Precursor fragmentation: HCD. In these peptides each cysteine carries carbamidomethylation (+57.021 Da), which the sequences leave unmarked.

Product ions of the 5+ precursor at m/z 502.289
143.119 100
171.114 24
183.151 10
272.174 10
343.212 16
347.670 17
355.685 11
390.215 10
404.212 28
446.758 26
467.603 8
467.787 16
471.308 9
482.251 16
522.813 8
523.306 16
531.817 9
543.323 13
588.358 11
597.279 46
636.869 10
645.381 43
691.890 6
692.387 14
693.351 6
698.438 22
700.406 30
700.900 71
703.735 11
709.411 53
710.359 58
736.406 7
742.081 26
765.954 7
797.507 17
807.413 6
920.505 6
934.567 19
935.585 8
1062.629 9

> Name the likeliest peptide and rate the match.
GILDGRPGNPLQNLQHVNLKAPR (prob. 0.99)

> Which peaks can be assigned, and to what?
143.119 → a2
700.900 → y12-NH3++
709.411 → b7
645.381 → y11++
742.081 → y20+++
171.114 → b2
698.438 → y6
934.567 → y8
797.507 → y7
343.212 → y3
523.306 → y9-NH3++
467.787 → y8++
543.323 → y14+++
588.358 → y10++
703.735 → y19+++
272.174 → y2
636.869 → y11-NH3++
1062.629 → y9
471.308 → y4
531.817 → y9++
765.954 → y13++

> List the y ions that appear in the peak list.
y2, y3, y4, y6, y7, y8, y9, y10, y11, y13, y14, y19 and y20.

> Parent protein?
TBC1 domain family member 14 (TBC1D14, Q9P2M4), residues 17 to 39.

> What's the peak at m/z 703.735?
That's y19+++ at m/z 703.735, in other words the last 19 residues (GRPGNPLQNLQHVNLKAPR), charge 3+.

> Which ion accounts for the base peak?
m/z 143.119 = a2; the first 2 residues (GI), charge 1+, minus CO.